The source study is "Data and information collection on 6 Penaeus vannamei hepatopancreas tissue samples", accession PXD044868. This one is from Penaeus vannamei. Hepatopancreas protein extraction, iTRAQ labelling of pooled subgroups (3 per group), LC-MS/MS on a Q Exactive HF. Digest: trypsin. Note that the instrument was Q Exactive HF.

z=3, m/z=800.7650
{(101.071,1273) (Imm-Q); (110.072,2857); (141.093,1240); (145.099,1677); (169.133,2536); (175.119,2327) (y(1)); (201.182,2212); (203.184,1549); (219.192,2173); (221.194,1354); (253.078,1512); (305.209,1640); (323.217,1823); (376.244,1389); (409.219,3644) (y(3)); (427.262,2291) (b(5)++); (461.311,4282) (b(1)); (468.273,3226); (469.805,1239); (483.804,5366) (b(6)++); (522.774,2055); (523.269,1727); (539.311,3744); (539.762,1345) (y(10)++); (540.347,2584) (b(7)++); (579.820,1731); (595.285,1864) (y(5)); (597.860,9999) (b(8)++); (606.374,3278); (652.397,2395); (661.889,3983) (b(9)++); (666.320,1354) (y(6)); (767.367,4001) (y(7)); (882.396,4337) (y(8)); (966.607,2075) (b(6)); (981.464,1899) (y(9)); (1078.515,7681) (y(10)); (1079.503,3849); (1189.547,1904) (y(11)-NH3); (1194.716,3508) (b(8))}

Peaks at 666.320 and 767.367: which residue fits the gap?
The two peaks differ by 101.047; this matches threonine (T), residue mass 101.048.

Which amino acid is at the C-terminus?
Arginine (R).

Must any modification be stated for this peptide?
Affirmative: an iTRAQ 8-plex tag on the N-terminus and deamidation on N12.

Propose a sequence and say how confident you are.
[iTRAQ8plex]-RPPPTLLDQPVN[Deamidated]TAADYAR (prob. 0.99)